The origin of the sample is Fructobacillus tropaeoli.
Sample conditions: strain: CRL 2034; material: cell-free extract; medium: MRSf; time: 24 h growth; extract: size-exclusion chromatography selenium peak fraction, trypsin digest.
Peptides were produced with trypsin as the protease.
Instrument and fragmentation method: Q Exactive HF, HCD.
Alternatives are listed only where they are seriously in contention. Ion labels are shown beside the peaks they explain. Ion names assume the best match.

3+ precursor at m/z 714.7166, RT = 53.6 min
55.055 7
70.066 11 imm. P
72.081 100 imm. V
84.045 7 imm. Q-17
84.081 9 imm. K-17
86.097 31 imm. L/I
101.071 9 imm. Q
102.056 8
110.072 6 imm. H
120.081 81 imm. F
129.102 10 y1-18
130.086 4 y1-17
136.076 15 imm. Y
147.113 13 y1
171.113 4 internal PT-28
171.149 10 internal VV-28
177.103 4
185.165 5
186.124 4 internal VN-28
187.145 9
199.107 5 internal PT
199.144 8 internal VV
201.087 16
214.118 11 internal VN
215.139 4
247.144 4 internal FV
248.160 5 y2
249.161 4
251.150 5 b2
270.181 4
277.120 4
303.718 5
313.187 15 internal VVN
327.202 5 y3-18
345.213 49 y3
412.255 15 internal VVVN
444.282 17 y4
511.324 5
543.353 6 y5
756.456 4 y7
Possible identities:
1. LHGNGYGDQFVVVNVVVPTK, probability 0.90
Mass error: +0.5 ppm; Intensity explained: 86%; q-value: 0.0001